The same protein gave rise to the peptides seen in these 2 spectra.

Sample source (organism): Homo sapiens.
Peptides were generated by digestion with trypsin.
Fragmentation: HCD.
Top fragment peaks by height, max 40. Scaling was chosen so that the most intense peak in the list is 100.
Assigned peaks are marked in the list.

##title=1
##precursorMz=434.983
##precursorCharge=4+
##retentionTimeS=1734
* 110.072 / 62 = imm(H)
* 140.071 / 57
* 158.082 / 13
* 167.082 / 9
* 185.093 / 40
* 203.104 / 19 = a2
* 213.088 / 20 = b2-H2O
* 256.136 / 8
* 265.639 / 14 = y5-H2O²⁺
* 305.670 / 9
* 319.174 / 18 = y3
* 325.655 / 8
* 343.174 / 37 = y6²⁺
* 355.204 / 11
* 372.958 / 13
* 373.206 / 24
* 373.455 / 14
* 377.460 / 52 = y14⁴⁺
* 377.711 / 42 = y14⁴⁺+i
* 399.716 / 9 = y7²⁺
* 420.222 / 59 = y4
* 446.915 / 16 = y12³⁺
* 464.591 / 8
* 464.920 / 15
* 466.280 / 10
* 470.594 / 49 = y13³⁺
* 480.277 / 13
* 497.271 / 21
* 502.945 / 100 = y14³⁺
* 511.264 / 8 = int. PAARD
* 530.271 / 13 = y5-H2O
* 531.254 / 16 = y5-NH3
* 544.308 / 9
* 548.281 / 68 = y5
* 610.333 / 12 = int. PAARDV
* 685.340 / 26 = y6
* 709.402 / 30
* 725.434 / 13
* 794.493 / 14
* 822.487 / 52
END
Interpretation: ETPAARDVVLHQTSGR, 99%

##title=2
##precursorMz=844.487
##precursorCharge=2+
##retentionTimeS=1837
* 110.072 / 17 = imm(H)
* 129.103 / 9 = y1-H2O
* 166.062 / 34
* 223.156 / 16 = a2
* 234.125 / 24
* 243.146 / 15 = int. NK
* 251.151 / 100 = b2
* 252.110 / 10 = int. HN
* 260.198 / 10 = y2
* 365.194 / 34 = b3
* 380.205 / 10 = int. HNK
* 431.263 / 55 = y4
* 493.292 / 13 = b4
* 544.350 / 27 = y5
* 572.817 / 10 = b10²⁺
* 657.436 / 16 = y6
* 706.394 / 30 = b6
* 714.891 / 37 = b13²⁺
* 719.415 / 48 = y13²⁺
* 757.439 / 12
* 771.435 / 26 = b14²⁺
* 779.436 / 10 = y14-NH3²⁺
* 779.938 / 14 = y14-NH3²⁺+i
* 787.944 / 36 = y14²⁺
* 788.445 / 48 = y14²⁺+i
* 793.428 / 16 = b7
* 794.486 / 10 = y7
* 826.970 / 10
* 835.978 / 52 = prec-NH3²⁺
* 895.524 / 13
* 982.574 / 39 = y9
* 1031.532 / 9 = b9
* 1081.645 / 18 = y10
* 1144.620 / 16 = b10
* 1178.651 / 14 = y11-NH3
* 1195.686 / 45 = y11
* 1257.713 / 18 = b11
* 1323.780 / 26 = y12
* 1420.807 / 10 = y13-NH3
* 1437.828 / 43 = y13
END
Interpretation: IHNKNVSTHLIGNIK, 99%

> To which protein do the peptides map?
KICSTOR complex protein ITFG2 (ITFG2, Q969R8).

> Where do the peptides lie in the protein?
ETPAARDVVLHQTSGR (233-248), IHNKNVSTHLIGNIK (249-263).

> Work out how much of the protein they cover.
That is 31 of 447 residues, so 7%.